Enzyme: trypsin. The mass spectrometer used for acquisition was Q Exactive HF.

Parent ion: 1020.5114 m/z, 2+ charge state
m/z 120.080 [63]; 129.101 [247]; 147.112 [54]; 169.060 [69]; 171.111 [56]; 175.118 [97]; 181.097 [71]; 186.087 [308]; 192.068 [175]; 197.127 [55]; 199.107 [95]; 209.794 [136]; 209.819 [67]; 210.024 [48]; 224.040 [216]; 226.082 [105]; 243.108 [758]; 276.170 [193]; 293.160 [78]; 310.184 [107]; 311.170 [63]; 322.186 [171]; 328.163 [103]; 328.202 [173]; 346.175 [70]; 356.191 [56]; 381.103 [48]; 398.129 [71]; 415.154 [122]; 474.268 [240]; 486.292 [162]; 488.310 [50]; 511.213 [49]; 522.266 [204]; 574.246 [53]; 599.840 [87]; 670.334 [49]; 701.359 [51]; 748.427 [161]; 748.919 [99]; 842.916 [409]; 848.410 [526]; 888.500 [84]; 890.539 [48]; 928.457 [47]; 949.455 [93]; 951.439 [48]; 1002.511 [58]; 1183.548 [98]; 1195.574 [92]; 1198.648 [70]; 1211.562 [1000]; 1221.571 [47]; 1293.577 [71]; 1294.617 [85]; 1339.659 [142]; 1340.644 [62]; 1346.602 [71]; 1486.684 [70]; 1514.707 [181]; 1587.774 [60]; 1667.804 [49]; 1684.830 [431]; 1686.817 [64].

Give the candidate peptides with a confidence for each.
GQGIPTFKPYNLSDAEFR
Confidence in the match: firm, 99%

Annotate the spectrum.
| m/z | ion |
|---|---|
| 120.08 | immonium F |
| 169.06 | b2-NH3 |
| 171.11 | int GI |
| 175.12 | y1 |
| 181.10 | int PT-H2O |
| 186.09 | b2 |
| 199.11 | int PT |
| 226.08 | b3-NH3 |
| 243.11 | b3 |
| 276.17 | int FK |
| 322.19 | y2 |
| 328.16 | int PTF-H2O |
| 346.18 | int PTF |
| 356.19 | b4 |
| 474.27 | int PTFK |
| 522.27 | y4 |
| 670.33 | y11++ |
| 701.36 | b7 |
| 842.92 | y14++ |
| 1211.56 | y10 |
| 1339.66 | y11 |
| 1587.77 | y13 |
| 1667.80 | y14-NH3 |
| 1684.83 | y14 |